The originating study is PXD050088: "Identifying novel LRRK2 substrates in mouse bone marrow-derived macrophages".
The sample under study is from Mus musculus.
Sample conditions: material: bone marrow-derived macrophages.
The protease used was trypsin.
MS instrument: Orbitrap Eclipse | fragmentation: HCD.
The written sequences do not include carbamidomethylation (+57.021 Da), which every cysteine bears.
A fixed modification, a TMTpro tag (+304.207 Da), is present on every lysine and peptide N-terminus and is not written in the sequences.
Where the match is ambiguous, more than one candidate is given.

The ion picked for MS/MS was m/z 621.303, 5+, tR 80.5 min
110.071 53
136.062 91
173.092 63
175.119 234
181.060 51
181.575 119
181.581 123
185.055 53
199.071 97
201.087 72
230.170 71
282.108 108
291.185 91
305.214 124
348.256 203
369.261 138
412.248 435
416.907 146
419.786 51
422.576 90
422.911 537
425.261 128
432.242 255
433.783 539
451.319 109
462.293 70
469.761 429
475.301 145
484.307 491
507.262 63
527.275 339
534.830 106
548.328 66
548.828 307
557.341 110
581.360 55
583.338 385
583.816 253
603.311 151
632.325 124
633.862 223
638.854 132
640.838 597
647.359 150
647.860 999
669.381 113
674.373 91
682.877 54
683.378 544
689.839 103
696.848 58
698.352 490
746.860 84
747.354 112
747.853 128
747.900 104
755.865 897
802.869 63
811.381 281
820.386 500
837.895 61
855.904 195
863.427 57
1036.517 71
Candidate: KETES(+79.97)EAEDDNLDDLERHLR (fairly high); KET(+79.97)ESEAEDDNLDDLERHLR (very low)
Modifications: phosphorylation on S5 | Molecular formula: C113[13C]14H207N32[15N]4O51P | Intensity explained: 73% | Bonds covered: 17 of 19 | Measured neutral mass: 3101.479 Da
Fragment assignments, assuming the first:
110.071,Imm-H
173.092,int(EA-CO)
175.119,y1
201.087,int(EA)
291.185,y4 2+
305.214,tag ion
369.261,b1 2+
412.248,y6 2+
425.261,y3
433.783,b2 2+
469.761,y7 2+
475.301,b3-H2O 2+
484.307,b3 2+
527.275,y8 2+
548.828,b4 2+
581.360,y4
583.338,b5-H3PO4 2+
583.816,y9 2+
632.325,b5 2+
640.838,y10 2+
647.860,b6-H3PO4 2+
683.378,b7-H3PO4 2+
689.839,y11-NH3 2+
696.848,b6 2+
698.352,y11 2+
746.860,y12-H2O 2+
747.354,y12-NH3 2+
747.853,y12-NH3 2+ isotope
747.900,b8-H3PO4 2+
755.865,y12 2+
811.381,y13-H2O 2+
820.386,y13 2+
855.904,y14 2+
1036.517,y8-NH3